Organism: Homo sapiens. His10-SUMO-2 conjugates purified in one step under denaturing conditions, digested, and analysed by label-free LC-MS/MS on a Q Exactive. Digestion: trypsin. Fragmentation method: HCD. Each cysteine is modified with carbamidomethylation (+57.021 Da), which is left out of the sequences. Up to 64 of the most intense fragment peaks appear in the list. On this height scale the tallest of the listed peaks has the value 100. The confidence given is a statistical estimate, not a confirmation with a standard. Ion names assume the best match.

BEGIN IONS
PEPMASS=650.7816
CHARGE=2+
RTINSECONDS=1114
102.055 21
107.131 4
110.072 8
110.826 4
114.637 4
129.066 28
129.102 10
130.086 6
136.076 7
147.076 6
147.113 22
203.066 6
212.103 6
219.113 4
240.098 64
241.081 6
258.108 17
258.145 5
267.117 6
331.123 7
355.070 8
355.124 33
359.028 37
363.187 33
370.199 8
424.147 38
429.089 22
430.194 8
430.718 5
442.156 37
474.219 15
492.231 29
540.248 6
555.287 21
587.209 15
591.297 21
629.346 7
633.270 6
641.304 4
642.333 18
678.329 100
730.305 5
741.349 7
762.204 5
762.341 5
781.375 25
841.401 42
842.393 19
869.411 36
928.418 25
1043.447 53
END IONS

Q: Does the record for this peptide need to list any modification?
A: Nope.

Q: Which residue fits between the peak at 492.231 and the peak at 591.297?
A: Here the gap is 99.066, a match for valine (V) with its residue mass of 99.068.

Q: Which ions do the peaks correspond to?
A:
147.113 y1 +K
363.187 y3 +SE
492.231 y4 +E
591.297 y5 +V
678.329 y6 +S
841.401 y7 +Y
928.418 y8 +S
1043.447 y9 +D
258.108 b2 +EQ
129.102 y1-H2O
130.086 y1-NH3
258.145 y2-H2O
474.219 y4-H2O
240.098 b2-H2O
241.081 b2-NH3
355.124 b3-H2O
442.156 b4-H2O
102.055 a1
203.066 int(DS)
331.123 int(QDS)
136.076 imm(Y)

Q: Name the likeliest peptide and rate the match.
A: EQDSYSVESEK, 0.99

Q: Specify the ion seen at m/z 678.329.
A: mz=678.329; ion=y6; description=the last 6 residues (SVESEK), charge 1+